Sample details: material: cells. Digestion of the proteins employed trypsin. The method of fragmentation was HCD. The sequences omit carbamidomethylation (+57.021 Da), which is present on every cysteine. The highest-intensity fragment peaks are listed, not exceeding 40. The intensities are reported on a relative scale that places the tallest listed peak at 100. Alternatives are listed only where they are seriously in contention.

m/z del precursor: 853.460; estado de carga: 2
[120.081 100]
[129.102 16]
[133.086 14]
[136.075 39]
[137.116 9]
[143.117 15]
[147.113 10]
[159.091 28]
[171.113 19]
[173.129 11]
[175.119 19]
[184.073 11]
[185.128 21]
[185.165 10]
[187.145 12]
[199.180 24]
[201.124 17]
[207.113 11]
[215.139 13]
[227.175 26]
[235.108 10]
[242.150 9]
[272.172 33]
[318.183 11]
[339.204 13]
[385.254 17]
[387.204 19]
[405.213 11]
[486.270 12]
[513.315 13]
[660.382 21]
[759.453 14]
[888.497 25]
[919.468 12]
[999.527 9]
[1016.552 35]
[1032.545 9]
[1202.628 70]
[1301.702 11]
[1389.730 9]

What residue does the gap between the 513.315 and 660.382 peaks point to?
Peak-to-peak difference 147.067; matches phenylalanine (F), residue mass 147.068.

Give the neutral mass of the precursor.
It comes to 1704.905 Da, via (m/z − 1.00728) × 2.

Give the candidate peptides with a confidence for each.
1. GLFSVWQEVFQLPR 99%

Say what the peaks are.
mz,ion
120.08,imm. F
143.12,a2
159.09,imm. W
171.11,b2
175.12,y1
207.11,int(FS-CO)
235.11,int(FS)
242.15,int(QL)
272.17,y2
318.18,b3
339.20,int(QLP)
385.25,y3
387.20,b4-H2O
405.21,b4
486.27,b5-H2O
513.32,y4
660.38,y5
759.45,y6
888.50,y7
999.53,y8-NH3
1016.55,y8
1202.63,y9
1301.70,y10

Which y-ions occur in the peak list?
y1, y2, y3, y4, y5, y6, y7, y8, y9 and y10.

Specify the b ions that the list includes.
b2, b3 and b4.